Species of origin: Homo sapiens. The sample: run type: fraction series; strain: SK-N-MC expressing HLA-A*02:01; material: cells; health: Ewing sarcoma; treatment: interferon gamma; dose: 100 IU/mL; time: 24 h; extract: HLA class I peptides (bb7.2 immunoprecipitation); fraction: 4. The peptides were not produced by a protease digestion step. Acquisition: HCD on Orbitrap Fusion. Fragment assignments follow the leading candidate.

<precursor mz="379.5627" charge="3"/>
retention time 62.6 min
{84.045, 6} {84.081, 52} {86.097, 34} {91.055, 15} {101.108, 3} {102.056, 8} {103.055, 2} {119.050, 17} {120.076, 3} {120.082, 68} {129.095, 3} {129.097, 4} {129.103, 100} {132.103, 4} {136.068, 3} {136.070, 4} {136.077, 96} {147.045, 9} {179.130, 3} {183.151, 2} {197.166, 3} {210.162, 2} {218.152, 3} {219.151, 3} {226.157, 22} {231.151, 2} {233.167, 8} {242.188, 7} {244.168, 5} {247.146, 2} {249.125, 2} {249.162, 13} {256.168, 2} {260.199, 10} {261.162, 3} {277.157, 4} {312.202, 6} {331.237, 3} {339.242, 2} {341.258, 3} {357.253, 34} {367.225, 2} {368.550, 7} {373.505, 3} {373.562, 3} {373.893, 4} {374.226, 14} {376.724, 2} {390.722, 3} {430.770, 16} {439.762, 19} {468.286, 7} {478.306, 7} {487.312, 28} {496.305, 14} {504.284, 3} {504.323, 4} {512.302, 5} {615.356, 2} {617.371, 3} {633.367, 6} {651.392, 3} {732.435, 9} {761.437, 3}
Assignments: y1+ = 132.10 | y2+ = 260.20 | y3+ = 357.25 | y3++ = 179.13 | y5+ = 633.37 | y6+ = 732.44 | y7++ = 430.77 | y8++ = 487.31 | b2+ = 277.16 | b4+ = 504.32 | b5+ = 651.39 | b6++ = 390.72 | y2-H2O+ = 242.19 | y3-H2O+ = 339.24 | y4-H2O+ = 468.29 | y5-H2O+ = 615.36 | y8-H2O++ = 478.31 | a2+ = 249.16 | parent-H2O+++ = 373.56 | parent-NH3+++ = 373.89 | int. VF-CO = 219.15 | int. PK = 226.16 | int. VF = 247.15 | int. LKV = 341.26 | int. KVFE = 504.28 | immonium E-H2O = 84.05 | immonium K-NH3 = 84.08 | immonium L/I = 86.10 | immonium K = 101.11 | immonium E = 102.06 | immonium F = 120.08 | immonium Y = 136.08
Top hit: YLKVFEPKL
Probability: 99%
Formula: C57H89N11O13
Theoretical neutral mass: 1135.6641 Da
Mass error: +1.9 ppm
Intensity explained: 63%